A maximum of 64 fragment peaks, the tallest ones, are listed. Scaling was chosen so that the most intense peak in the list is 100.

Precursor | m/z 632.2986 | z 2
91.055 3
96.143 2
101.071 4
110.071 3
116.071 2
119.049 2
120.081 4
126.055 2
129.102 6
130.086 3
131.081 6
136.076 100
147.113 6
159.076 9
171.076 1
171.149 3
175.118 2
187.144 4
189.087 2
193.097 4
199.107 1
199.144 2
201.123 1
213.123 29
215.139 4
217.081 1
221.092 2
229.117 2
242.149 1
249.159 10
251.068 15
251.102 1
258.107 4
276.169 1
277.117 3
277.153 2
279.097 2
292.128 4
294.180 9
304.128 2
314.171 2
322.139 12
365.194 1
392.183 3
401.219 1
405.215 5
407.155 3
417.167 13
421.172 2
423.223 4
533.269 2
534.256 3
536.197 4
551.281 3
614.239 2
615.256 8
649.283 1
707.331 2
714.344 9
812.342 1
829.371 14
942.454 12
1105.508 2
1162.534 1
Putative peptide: TGYLDYQEFK
Probability: 99%
Modified residues: none | Formula: C59H82N12O19 | Calculated monoisotopic mass: 1262.5819 Da | Precursor mass error: +0.6 ppm | Share of listed intensity explained: 68% | Cleavages seen: 9 of 9 | Residues whose order the peaks leave open: none
Peaks accounted for:
91.055 3 n/a
96.143 2 n/a
101.071 4 imm. Q
110.071 3 n/a
116.071 2 n/a
119.049 2 n/a
120.081 4 imm. F
126.055 2 n/a
129.102 6 y1-H2O
130.086 3 y1-NH3
131.081 6 a2
136.076 100 imm. Y
147.113 6 y1
159.076 9 b2
171.076 1 n/a
171.149 3 n/a
175.118 2 n/a
187.144 4 n/a
189.087 2 n/a
193.097 4 internal GY-CO
199.107 1 n/a
199.144 2 n/a
201.123 1 internal LD-CO
213.123 29 n/a
215.139 4 n/a
217.081 1 n/a
221.092 2 internal GY
229.117 2 internal LD
242.149 1 n/a
249.159 10 n/a
251.068 15 n/a
251.102 1 internal DY-CO
258.107 4 internal QE
276.169 1 y2-H2O
277.117 3 internal EF
277.153 2 y2-NH3
279.097 2 internal DY
292.128 4 internal YQ
294.180 9 y2
304.128 2 b3-H2O
314.171 2 n/a
322.139 12 b3
365.194 1 n/a
392.183 3 internal YLD
401.219 1 n/a
405.215 5 y3-H2O
407.155 3 internal DYQ
417.167 13 n/a
421.172 2 internal YQE
423.223 4 y3
533.269 2 y4-H2O
534.256 3 y4-NH3
536.197 4 internal DYQE
551.281 3 y4
614.239 2 n/a
615.256 8 n/a
649.283 1 n/a
707.331 2 n/a
714.344 9 y5
812.342 1 y6-NH3
829.371 14 y6
942.454 12 y7
1105.508 2 y8
1162.534 1 y9

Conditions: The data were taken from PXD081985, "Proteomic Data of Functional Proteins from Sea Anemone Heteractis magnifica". Experimental condition: organism: Heteractis magnifica; material: tentacle tissue. For digestion, trypsin was used. Spectra were acquired by HCD fragmentation; the instrument was Q Exactive.